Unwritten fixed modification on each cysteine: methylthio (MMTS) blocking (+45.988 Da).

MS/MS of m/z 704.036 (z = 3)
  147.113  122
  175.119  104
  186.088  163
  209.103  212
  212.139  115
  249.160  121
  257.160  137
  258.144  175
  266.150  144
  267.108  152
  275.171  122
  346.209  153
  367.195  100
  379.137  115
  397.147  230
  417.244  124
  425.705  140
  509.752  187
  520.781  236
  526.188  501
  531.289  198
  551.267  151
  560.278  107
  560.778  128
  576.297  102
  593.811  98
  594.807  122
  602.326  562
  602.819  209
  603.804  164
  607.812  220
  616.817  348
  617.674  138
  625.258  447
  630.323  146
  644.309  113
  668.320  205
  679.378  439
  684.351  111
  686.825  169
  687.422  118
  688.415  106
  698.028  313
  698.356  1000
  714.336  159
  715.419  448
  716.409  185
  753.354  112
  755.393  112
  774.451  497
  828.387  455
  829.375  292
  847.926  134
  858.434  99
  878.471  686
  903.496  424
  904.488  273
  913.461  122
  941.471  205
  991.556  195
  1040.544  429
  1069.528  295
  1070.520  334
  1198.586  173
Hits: {"DGSHEVKPPATLYLANAAQK": "99%"}
Modifications: none | Chemical formula: C93H148N26O30 | Calculated mass: 2109.0855 Da | Matched intensity: 45% | Source protein: NADH dehydrogenase [ubiquinone] 1 alpha subcomplex subunit 7 (LOC103510596, A0A1S3D3C5) | Protein positions: 67-86 | Organism: Diaphorina citri | Observed mass: 2109.086 Da | Order not fixed by the main ion series: D1-S3, P9-A10, Y13-L14
Matched peaks:
  147.113  122 "y1"
  175.119  104 "?"
  186.088  163 "int(AN)"
  209.103  212 "?"
  212.139  115 "?"
  249.160  121 "?"
  257.160  137 "y2-H2O"
  258.144  175 "y2-NH3"
  266.150  144 "y5^2"
  267.108  152 "int(HE)"
  275.171  122 "y2"
  346.209  153 "y3"
  367.195  100 "int(PPAT)"
  379.137  115 "b4-H2O"
  397.147  230 "b4"
  417.244  124 "y4"
  425.705  140 "b8^2"
  509.752  187 "b10^2"
  520.781  236 "?"
  526.188  501 "b5"
  531.289  198 "y5"
  551.267  151 "b11-H2O^2"
  560.278  107 "b11^2"
  560.778  128 "b11^2 13C"
  576.297  102 "?"
  593.811  98 "?"
  594.807  122 "?"
  602.326  562 "y6"
  602.819  209 "?"
  603.804  164 "?"
  607.812  220 "b12-H2O^2"
  616.817  348 "b12^2"
  617.674  138 "y17^3"
  625.258  447 "b6"
  630.323  146 "?"
  644.309  113 "?"
  668.320  205 "?"
  679.378  439 "y13^2"
  684.351  111 "?"
  686.825  169 "?"
  687.422  118 "?"
  688.415  106 "?"
  698.028  313 "precursor-H2O^3"
  698.356  1000 "?"
  714.336  159 "?"
  715.419  448 "?"
  716.409  185 "?"
  753.354  112 "b7"
  755.393  112 "?"
  774.451  497 "?"
  828.387  455 "?"
  829.375  292 "?"
  847.926  134 "?"
  858.434  99 "?"
  878.471  686 "y8"
  903.496  424 "?"
  904.488  273 "?"
  913.461  122 "?"
  941.471  205 "?"
  991.556  195 "y9"
  1040.544  429 "?"
  1069.528  295 "?"
  1070.520  334 "?"
  1198.586  173 "?"

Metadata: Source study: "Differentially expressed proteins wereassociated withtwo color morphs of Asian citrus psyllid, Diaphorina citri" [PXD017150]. organism=Diaphorina citri. The study compares protein profiles of blue and non-blue (gray and yellow) color morphs of the Asian citrus psyllid, which differ in flight capacity and in how efficiently they transmit the Huanglongbing-associated bacterium. It also asks how infection with that bacterium changes the abundance of immunity-related proteins in each morph. Protease: trypsin. Source instrument: Q Exactive.